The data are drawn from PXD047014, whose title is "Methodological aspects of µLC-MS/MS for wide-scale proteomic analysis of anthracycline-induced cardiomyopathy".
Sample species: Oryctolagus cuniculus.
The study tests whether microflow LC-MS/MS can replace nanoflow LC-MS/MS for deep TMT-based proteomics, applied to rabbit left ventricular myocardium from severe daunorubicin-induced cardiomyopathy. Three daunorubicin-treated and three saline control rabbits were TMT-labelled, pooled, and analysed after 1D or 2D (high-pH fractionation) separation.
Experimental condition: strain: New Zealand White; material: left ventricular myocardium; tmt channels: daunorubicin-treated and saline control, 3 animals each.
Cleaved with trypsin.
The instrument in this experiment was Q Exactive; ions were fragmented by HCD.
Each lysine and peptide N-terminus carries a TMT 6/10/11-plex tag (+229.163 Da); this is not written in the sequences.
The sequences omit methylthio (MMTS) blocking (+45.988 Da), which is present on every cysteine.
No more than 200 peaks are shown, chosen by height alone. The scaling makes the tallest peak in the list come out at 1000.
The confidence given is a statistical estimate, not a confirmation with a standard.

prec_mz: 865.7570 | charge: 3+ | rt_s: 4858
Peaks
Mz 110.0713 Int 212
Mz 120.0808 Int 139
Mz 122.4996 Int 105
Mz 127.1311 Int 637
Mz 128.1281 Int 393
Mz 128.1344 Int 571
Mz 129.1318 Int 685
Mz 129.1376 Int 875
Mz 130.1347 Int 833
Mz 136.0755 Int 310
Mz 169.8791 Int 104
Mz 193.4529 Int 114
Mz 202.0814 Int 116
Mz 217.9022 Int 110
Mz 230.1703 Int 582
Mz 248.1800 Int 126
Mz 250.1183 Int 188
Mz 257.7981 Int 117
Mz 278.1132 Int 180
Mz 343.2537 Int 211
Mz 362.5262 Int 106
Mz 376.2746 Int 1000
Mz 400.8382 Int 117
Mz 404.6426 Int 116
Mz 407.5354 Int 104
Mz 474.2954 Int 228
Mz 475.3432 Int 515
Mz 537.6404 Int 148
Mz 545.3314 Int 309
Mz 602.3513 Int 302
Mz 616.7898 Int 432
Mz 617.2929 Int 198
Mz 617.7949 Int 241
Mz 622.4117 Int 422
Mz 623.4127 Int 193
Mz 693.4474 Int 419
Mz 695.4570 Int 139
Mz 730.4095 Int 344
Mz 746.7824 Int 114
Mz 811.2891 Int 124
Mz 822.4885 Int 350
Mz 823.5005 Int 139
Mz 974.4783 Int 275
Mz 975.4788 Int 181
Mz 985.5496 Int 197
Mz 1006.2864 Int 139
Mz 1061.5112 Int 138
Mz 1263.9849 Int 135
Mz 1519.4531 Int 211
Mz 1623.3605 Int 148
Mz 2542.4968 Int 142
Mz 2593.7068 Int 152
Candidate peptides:
1) LMAGQEDSNGCINYEAFVK selected as M+2 (confidence 98%)
Molecular formula: C106[13C]8H179N25[15N]2O35S3
Monoisotopic mass: 2592.2428 Da
Cleavages seen: 13 of 18
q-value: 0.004
What each peak is:
120.08  imm. F
127.13  reporter
128.13  reporter
128.13  reporter
129.13  reporter
129.14  reporter
130.13  reporter
136.08  imm. Y
202.08  internal SN
230.17  cleaved tag
250.12  internal NY-CO
278.11  internal NY
343.25  b1
376.27  y1
474.30  b2
475.34  y2
545.33  b3
602.35  b4
622.41  y3
623.41  y3 13C
693.45  y4
730.41  b5
822.49  y5
974.48  b7
975.48  b7 13C
985.55  y6
1061.51  b8